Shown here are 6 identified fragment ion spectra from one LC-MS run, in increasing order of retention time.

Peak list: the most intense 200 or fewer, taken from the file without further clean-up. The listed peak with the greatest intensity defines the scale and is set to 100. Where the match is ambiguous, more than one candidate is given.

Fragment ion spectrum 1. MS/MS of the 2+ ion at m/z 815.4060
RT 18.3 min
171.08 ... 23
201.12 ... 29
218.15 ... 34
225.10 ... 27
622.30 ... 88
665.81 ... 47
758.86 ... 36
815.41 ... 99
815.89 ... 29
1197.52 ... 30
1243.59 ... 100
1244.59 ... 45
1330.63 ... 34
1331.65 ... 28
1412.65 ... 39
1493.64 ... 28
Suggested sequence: ISVSPENSRPETDAK 90%
Molecular formula: C67H112N20O27
Monoisotopic mass: 1628.8006 Da
Order taken from the database: P5-D13, A14-K15
Labelled peaks: b2 (201.12), y2 (218.15), y11 2+ (622.30), y12 2+ (665.81), y14 2+ (758.86), precursor 2+ (815.41), y11 (1243.59), y11 isotope (1244.59), y12 (1330.63), b13 (1412.65)

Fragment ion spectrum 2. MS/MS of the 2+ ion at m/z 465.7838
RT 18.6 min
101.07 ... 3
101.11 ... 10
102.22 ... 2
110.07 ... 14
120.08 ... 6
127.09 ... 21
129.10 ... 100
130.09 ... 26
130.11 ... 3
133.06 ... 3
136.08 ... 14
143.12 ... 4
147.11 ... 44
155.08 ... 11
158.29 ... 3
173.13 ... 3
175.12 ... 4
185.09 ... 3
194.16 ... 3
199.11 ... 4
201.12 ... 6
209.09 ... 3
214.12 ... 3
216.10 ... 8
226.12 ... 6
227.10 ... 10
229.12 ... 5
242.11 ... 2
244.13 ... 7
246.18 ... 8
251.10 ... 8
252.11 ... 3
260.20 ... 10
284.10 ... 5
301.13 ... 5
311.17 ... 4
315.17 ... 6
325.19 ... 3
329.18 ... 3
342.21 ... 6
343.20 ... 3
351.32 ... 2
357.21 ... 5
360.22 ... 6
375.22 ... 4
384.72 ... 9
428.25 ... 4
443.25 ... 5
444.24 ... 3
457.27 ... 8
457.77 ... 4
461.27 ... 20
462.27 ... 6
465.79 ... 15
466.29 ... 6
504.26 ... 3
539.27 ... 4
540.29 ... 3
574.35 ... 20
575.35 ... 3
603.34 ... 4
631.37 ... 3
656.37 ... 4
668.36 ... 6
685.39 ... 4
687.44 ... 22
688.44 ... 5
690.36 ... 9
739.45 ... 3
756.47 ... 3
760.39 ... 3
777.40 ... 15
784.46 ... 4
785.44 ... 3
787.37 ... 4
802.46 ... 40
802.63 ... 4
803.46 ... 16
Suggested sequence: KDIITNVK 99%
Molecular formula: C41H75N11O13
Monoisotopic mass: 929.5546 Da
Order taken from the database: none
Labelled peaks: a1 (101.11), y1-H2O (129.10), y1-NH3 (130.09), y1-H2O isotope (130.11), y1 (147.11), internal DI-CO (201.12), internal NV (214.12), internal TN (216.10), b2-H2O (226.12), b2-NH3 (227.10), internal DI (229.12), b2 (244.13), y2 (246.18), internal TNV (315.17), internal ITN (329.18), b6 2+ (343.20), b3 (357.21), y3 (360.22), internal ITNV (428.25), internal DIIT (443.25), y4-NH3 (444.24), precursor-NH3 2+ (457.27), precursor-NH3 2+ isotope (457.77), y4 (461.27), y4 isotope (462.27), precursor 2+ (465.79), precursor 2+ isotope (466.29), y5 (574.35), y5 isotope (575.35), b6-NH3 (668.36), b6 (685.39), y6 (687.44), y6 isotope (688.44), b7 (784.46), y7-NH3 (785.44), y7 (802.46), y7 isotope (803.46)

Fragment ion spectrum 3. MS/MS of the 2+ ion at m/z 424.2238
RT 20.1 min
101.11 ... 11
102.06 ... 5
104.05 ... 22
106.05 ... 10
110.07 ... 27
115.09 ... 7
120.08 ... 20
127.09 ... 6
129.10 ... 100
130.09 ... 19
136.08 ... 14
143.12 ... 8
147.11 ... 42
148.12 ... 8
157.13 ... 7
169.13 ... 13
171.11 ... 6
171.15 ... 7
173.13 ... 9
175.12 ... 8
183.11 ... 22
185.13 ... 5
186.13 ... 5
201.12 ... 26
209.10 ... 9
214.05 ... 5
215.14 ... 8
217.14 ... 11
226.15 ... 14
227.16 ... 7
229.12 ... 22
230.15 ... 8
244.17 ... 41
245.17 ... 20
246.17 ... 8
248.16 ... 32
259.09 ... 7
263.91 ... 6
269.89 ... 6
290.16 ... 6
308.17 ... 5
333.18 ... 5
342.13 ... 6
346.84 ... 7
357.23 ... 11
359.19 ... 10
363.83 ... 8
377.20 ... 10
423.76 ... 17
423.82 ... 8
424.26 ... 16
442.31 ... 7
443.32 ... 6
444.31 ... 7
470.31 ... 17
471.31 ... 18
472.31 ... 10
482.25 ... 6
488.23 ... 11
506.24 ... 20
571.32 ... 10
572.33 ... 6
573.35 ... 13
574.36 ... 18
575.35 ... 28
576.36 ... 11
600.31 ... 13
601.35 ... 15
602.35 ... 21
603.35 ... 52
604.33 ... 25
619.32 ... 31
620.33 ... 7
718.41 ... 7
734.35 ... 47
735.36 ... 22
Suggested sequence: LDIEETK 99%
Molecular formula: C36H62N8O15
Monoisotopic mass: 846.4335 Da
Order taken from the database: none
Labelled peaks: imm K (101.11), imm E (102.06), y1-H2O (129.10), y1-NH3 (130.09), y1 (147.11), y1 isotope (148.12), a2 (201.12), b2 (229.12), y2-H2O (230.15), y2 (248.16), y3-H2O (359.19), y3 (377.20), y4-H2O (488.23), y4 (506.24), y5 (619.32), y5 isotope (620.33), y6 (734.35)

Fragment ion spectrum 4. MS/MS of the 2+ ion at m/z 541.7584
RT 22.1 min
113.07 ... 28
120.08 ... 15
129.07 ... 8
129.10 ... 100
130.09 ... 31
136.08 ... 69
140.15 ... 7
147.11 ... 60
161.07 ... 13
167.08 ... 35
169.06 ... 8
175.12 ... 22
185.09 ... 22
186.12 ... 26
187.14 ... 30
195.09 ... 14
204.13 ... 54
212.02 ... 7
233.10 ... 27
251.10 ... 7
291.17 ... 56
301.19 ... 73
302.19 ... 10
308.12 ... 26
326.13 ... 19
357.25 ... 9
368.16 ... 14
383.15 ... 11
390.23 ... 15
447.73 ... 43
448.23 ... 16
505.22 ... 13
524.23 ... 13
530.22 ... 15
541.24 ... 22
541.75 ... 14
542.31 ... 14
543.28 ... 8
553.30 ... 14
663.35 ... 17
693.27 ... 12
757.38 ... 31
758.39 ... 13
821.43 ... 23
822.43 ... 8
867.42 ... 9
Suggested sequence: GMHGFYVSGK 99%
Molecular formula: C49H71N13O13S
Monoisotopic mass: 1081.5015 Da
Order taken from the database: G1-M2
Labelled peaks: imm F (120.08), y1-H2O (129.10), y1-NH3 (130.09), imm Y (136.08), y1 (147.11), a2 (161.07), y2-H2O (186.12), internal HG (195.09), y2 (204.13), y3 (291.17), b3-H2O (308.12), b3 (326.13), internal GFY (368.16), b4 (383.15), y4 (390.23), y8 2+ (447.73), internal HGFY (505.22), b5 (530.22), y5 (553.30), b6 (693.27), y7 (757.38), y7 isotope (758.39)

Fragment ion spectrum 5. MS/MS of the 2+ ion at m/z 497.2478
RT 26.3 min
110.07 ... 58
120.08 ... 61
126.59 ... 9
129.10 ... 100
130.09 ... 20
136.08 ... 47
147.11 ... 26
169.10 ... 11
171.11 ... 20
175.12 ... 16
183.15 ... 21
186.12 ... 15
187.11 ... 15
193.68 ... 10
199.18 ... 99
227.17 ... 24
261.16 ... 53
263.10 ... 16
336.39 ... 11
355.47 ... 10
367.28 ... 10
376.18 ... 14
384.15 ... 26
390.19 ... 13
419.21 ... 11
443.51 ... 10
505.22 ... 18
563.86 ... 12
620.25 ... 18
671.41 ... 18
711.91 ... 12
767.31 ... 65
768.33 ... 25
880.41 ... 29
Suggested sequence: ILFDEDNK 99%
Molecular formula: C44H68N10O16
Monoisotopic mass: 992.4815 Da
Order taken from the database: none
Labelled peaks: imm F (120.08), y1-H2O (129.10), y1-NH3 (130.09), y1 (147.11), a2 (199.18), b2 (227.17), y2 (261.16), internal FD (263.10), y3 (376.18), y4 (505.22), y5 (620.25), y6 (767.31), y7 (880.41)

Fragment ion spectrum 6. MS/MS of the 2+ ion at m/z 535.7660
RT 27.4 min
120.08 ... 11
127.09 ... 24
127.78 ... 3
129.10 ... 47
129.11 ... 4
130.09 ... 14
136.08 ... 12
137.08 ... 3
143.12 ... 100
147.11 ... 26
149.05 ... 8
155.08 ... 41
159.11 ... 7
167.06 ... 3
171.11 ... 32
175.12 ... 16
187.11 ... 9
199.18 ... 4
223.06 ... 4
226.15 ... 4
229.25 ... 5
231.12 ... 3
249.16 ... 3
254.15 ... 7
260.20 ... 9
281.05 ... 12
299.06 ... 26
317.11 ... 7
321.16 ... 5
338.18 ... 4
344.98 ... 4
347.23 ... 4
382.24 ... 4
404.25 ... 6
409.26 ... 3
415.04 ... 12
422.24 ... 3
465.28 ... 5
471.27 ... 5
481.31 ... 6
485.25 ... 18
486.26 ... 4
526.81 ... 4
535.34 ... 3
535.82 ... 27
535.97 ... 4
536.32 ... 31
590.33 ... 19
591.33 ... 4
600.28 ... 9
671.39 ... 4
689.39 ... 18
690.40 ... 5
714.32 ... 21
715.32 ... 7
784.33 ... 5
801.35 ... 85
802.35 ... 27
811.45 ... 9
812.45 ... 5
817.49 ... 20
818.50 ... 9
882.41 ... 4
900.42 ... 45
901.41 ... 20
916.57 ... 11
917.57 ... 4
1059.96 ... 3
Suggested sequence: GIVSNDFYR 99%
Molecular formula: C48H71N13O15
Monoisotopic mass: 1069.5193 Da
Order taken from the database: G1-I2
Labelled peaks: imm F (120.08), imm R (129.11), imm Y (136.08), imm Y isotope (137.08), a2 (143.12), internal VS-CO (159.11), b2 (171.11), y1 (175.12), internal VS (187.11), internal SND (317.11), y2-NH3 (321.16), y2 (338.18), y3 (485.25), y3 isotope (486.26), y4 (600.28), y5 (714.32), y5 isotope (715.32), y6-NH3 (784.33), y6 (801.35), y6 isotope (802.35), y7-H2O (882.41), y7 (900.42)

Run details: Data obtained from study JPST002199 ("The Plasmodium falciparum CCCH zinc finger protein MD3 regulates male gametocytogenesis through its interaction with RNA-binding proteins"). Digestion protease: trypsin. Peptide fragmentation: HCD.